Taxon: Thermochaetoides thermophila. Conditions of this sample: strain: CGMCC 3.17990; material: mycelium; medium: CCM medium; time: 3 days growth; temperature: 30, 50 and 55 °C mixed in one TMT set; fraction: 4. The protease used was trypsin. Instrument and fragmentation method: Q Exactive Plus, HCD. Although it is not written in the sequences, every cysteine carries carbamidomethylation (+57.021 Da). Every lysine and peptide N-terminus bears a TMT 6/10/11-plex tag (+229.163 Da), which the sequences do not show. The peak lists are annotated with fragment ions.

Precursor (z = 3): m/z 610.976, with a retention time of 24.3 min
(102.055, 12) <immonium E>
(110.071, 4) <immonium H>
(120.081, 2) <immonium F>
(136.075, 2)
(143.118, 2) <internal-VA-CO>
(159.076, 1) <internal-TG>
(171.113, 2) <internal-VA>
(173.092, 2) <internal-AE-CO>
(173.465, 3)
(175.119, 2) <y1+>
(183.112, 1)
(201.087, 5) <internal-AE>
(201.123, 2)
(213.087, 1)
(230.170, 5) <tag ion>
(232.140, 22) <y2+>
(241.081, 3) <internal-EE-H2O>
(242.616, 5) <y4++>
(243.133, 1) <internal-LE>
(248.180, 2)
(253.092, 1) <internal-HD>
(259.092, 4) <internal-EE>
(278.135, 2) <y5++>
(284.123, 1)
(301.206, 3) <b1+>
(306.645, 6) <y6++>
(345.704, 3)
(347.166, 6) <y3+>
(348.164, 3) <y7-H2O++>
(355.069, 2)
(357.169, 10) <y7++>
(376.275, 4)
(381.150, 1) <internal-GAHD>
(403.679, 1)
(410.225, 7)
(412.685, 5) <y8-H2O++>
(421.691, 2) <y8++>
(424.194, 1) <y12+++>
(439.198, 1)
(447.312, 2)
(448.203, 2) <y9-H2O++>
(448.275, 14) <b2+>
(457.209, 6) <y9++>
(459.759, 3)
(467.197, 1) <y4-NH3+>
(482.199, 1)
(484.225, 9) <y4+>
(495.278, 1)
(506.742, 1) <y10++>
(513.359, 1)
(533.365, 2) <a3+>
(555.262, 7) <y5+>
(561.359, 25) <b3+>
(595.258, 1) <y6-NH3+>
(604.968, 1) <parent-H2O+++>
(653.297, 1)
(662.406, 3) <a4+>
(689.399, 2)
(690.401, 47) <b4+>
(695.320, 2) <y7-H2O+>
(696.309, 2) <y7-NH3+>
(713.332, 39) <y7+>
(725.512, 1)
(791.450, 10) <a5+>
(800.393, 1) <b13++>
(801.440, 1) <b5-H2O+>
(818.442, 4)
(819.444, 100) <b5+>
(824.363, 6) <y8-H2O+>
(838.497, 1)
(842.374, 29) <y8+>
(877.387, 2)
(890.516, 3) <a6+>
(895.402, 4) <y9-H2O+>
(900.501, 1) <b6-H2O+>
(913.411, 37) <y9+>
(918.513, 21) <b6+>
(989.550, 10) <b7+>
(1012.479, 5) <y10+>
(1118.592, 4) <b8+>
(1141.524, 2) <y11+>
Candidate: AFLEEVAETGAHDGR
Confidence in the match: near certain, 99%
Also possible: none close
Modified residues: only the fixed ones
Backbone bonds with an ion: 14 of 14
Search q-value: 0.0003
Taxon: Chaetomium thermophilum
Precursor neutral mass: 1829.906 Da
Residues whose order the peaks leave open: none